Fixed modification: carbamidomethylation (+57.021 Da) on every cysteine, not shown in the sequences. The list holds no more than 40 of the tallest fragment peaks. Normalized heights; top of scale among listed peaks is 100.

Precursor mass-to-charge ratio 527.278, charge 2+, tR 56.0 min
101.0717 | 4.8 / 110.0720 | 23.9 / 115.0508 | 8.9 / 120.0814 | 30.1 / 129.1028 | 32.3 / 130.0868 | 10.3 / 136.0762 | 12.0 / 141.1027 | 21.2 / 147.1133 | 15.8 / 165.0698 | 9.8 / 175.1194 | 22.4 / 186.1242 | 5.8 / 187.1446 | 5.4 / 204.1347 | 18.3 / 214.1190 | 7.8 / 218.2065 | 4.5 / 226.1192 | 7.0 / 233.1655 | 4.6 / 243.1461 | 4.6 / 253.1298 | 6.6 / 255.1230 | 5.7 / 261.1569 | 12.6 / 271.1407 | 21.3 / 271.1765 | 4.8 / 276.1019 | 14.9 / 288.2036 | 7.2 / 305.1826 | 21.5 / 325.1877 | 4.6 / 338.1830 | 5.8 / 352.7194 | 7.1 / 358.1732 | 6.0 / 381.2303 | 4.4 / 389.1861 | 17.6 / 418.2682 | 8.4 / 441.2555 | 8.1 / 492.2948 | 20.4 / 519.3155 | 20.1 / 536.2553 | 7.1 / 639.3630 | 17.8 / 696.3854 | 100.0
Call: DK(gg)GFGFIR
Confidence: near certain, 99%
PTMs: a diglycine remnant of ubiquitin on K2
Chemical formula: C48H72N14O13
Intensity explained: 36%
Bond coverage: 5 of 7
Organism: Homo sapiens
Order taken from the database: D1-K2, G5-F6
What each peak is:
| m/z | ion |
|---|---|
| 120.0814 | imm(F) |
| 175.1194 | y1 |
| 271.1765 | y2-NH3 |
| 288.2036 | y2 |
| 358.1732 | b2 |
| 492.2948 | y4 |
| 639.3630 | y5 |
| 696.3854 | y6 |

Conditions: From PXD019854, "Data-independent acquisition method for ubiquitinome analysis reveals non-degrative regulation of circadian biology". Taxon: Homo sapiens. Recorded for this sample: strain: U2OS; material: cells; treatment: MG132 (proteasome inhibitor); dose: 10 µM; time: 4 h; medium: DMEM with 10% fetal bovine serum; extract: diGly (K-ε-GG) antibody enrichment; fraction: pool P1. Proteins were cut into peptides with trypsin. Peptides were fragmented with HCD and the spectra were recorded on Q Exactive.